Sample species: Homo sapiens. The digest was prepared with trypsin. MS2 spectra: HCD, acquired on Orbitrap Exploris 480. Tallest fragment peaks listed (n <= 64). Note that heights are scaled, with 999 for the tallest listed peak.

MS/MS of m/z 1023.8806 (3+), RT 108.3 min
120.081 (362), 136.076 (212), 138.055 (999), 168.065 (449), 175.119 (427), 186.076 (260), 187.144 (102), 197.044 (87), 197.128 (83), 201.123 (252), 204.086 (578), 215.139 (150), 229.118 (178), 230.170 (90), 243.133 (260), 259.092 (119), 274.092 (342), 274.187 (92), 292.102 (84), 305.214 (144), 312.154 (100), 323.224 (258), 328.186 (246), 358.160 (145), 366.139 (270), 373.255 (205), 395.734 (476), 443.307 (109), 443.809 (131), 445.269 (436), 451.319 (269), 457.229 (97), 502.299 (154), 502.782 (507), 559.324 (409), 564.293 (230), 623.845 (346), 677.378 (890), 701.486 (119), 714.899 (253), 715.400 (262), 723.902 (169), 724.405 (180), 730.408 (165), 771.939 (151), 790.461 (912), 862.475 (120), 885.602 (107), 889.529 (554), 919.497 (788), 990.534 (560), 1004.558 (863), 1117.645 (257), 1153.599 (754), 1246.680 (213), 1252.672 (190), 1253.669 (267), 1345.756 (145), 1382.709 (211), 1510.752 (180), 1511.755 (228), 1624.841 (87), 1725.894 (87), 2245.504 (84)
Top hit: [TMTpro]-GSDIIVDLEVTLEEVYAGNFVEVVR
Match confidence: very strong
Formula: C132[13C]7H222N30[15N]2O45; Calculated monoisotopic mass: 3068.6242 Da; Cleavages seen: 18 of 24; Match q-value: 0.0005; Protein: DnaJ homolog subfamily B member 11 (DNAJB11, Q9UBS4); Position in protein: 131-155; Species: Homo sapiens
Marked peaks:
imm F: 120.08
imm Y: 136.08
y1: 175.12
internal TL-28: 187.14
internal TL-18: 197.13
internal VT: 201.12
internal TL: 215.14
internal DI: 229.12
internal LE: 243.13
internal EE: 259.09
y2: 274.19
tag ion: 305.21
internal IVD: 328.19
internal DLE: 358.16
y3: 373.26
internal VDLE: 457.23
y4: 502.30
b3: 564.29
b4: 677.38
b5: 790.46
y7: 862.48
b6: 889.53
y8: 919.50
y9: 990.53
b7: 1004.56
b8: 1117.65
y10: 1153.60
b9: 1246.68
y11: 1252.67
y22^2: 1253.67
b10: 1345.76
y13: 1510.75
y13 iso1: 1511.76